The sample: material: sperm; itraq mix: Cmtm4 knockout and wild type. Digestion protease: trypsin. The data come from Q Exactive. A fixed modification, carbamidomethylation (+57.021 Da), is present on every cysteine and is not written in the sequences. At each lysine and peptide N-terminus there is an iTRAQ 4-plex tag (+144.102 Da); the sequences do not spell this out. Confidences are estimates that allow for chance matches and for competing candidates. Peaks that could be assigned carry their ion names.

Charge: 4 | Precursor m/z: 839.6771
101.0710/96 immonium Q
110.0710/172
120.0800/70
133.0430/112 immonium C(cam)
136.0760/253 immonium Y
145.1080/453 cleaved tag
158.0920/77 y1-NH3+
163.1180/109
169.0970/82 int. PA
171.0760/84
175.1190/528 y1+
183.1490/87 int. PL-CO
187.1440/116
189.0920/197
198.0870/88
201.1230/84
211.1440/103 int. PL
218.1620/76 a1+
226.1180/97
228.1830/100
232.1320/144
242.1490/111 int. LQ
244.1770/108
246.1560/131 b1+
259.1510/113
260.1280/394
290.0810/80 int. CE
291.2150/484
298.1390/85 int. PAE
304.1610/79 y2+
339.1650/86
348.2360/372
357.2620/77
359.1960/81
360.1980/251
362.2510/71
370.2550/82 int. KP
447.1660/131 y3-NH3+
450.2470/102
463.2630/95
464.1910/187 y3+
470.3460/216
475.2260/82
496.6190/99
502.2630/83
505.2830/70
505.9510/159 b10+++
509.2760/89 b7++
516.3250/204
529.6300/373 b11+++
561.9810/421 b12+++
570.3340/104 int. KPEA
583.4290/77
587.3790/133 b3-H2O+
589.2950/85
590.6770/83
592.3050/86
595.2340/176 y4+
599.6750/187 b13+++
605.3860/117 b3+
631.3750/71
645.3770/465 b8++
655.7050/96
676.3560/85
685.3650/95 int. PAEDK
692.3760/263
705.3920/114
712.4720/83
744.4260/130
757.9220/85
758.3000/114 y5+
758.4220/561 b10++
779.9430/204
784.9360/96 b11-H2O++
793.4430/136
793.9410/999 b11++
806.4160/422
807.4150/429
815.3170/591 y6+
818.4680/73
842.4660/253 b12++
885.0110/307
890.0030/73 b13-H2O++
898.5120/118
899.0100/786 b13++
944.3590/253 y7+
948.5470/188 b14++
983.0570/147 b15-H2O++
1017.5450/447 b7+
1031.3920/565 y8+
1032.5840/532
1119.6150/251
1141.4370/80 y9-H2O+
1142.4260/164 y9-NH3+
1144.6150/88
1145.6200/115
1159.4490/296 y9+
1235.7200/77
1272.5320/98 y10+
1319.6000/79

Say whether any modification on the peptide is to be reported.
No, nothing to report.

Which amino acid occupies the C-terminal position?
Arginine, symbol R.

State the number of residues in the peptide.
Residues: 26.

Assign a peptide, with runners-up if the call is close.
1. TKSPAEDKPEAPLVSTLQSEGYMCER: 0.99

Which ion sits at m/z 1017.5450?
m/z: 1017.5450 | Ion: b7+ | Description: the first 7 residues (TKSPAED), charge 1+

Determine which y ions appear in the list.
y1, y2, y3, y4, y5, y6, y7, y8, y9 and y10.